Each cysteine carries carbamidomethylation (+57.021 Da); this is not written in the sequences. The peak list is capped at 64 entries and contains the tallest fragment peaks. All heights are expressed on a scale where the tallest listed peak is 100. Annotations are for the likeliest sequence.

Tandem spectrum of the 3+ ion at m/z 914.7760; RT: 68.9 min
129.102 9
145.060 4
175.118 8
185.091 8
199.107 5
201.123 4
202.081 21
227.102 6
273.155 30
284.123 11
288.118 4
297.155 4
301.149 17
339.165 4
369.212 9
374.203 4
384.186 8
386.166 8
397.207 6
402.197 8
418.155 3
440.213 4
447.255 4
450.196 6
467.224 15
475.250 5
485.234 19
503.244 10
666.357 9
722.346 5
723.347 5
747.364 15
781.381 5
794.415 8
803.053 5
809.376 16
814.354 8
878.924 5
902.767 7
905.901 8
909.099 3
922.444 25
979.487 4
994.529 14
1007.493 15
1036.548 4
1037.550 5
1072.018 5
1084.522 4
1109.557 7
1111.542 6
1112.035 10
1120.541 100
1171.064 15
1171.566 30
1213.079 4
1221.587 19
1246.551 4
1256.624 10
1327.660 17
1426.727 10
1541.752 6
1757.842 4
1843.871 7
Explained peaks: none made
First choice: no confident match

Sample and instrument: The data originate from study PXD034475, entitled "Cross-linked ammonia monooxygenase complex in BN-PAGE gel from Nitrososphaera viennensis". The analysed material came from Nitrososphaera viennensis EN76. The proteins were cleaved with trypsin. Instrument used: Q Exactive HF. Fragmentation used: HCD.